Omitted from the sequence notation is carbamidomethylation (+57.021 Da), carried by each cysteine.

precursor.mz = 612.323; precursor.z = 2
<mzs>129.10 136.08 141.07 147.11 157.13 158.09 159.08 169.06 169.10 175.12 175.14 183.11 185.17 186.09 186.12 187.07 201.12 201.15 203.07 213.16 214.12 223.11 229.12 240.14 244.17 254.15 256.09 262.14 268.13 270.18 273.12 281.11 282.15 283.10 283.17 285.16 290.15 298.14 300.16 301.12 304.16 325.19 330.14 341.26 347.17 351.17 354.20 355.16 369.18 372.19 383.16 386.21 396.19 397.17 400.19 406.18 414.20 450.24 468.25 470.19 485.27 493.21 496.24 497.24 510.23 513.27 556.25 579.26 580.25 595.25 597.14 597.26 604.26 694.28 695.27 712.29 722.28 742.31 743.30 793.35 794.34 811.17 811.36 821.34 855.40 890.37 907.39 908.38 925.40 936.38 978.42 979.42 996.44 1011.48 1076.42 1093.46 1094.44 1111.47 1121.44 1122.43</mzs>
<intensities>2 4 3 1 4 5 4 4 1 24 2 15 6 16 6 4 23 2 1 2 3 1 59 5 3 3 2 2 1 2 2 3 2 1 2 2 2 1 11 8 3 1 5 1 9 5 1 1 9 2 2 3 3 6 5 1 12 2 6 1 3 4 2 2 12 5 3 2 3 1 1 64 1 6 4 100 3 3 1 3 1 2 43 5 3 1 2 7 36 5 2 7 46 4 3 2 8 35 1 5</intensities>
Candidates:
1. LVGVIADHDER, probability 0.90
Mods: none
Explained intensity: 7%
Bond coverage: 7 of 10
Source protein: Laminin subunit alpha (A0A8R2LYW9)
Location: 52-62
Measured neutral mass: 1222.631 Da
Residues the ladder does not order: L1-V2, A6-D7, H8-D9
Annotated peaks:
158.09	y1-NH3
175.12	y1
185.17	a2
213.16	b2
270.18	b3
304.16	y2
497.24	y9-H2O 2+
556.25	y4
742.31	y6
855.40	y7
Looks chimeric with: LDANVDSYGDR (2+, m/z 612.78): b2 229.12, y2 290.15, b3 300.16, y3 347.17, b4 414.20, y4 510.23, b5 513.27, y5 597.26, y6 712.29, y7 811.36, y8 925.40, y9 996.44, y10 1111.47

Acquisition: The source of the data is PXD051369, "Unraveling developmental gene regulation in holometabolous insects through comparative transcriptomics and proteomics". The sample under study is from Bombyx mori. Peptides were produced with trypsin as the protease. Data were collected with HCD fragmentation on Orbitrap Exploris 480.